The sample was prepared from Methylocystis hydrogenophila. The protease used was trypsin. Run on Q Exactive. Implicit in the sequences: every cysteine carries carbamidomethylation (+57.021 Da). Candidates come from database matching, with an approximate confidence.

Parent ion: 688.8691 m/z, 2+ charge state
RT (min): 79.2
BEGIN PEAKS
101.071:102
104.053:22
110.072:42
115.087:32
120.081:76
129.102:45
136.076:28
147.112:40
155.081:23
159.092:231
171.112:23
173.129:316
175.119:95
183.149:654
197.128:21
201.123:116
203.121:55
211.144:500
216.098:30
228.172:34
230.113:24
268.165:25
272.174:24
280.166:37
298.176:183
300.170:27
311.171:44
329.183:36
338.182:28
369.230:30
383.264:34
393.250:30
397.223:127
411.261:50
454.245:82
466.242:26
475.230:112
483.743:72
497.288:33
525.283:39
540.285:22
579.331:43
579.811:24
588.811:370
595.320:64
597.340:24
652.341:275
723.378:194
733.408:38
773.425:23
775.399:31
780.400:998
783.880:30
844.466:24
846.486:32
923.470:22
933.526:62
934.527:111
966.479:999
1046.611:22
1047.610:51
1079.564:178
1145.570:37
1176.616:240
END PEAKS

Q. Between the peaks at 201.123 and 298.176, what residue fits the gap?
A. gap=97.053; residue=proline (P); residue mass=97.053

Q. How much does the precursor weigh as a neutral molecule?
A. Evaluating 2 × (m/z − 1.00728) gives 1375.724 Da.

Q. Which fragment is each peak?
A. 966.479: y9, 780.400: y8, 183.149: internal LP-CO, 211.144: internal LP, 588.811: y11²⁺, 173.129: a2, 652.341: y6, 1176.616: y11, 159.092: imm(W), 723.378: y7, 298.176: b3, 1079.564: y10, 397.223: internal PLW, 201.123: b2, 475.230: y9-NH3²⁺, 175.119: y1, 454.245: internal PLWG, 483.743: y9²⁺, 595.320: y5, 411.261: b4, 579.331: b5-H2O, 525.283: internal PLWGA, 280.166: b3-H2O, 383.264: a4, 216.098: internal GGT, 393.250: b4-H2O, 136.076: imm(Y), 338.182: y2, 300.170: internal LW, 597.340: b5, 272.174: internal LW-CO, 579.811: y11-H2O²⁺, 540.285: y10²⁺

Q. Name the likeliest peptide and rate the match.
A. SLPLWGAGGTVYR - 0.99

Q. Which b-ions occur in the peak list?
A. b2, b3, b4 and b5.